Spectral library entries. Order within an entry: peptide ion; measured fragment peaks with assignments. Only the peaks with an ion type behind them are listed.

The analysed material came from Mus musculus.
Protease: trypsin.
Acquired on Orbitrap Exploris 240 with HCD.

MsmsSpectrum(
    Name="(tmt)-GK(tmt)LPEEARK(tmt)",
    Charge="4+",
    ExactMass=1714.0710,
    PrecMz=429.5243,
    peaks=[
    (112.087, 9, "imm. R-NH3"),
    (230.170, 100, "tag ion"),
    (302.210, 69, "y3^2"),
    (322.729, 8, "b2^2"),
    (366.731, 14, "y4^2"),
    (376.275, 57, "y1"),
    (379.270, 34, "b3^2"),
    (479.779, 13, "y6^2"),
    (492.318, 42, "b5^2"),
    (515.350, 8, "y2-NH3"),
    (556.839, 63, "b6^2")
]
)
Estimated probability: 98%

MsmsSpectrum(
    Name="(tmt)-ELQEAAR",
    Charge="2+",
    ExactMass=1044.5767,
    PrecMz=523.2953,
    peaks=[
    (112.087, 15, "imm. R-NH3"),
    (158.092, 26, "y1-NH3"),
    (175.119, 100, "y1"),
    (229.130, 16, "y2-NH3"),
    (230.170, 74, "tag ion"),
    (246.156, 6, "y2"),
    (300.166, 11, "y3-NH3"),
    (317.193, 33, "y3"),
    (331.218, 13, "a1"),
    (359.213, 35, "b1"),
    (446.235, 9, "y4"),
    (472.295, 35, "b2"),
    (514.292, 6, "parent-H2O^2"),
    (572.359, 10, "a3"),
    (574.294, 15, "y5"),
    (600.359, 74, "b3"),
    (687.378, 40, "y6"),
    (701.403, 15, "a4"),
    (729.397, 84, "b4"),
    (772.439, 10, "a5"),
    (800.434, 49, "b5"),
    (871.476, 12, "b6")
]
)
Estimated probability: 99%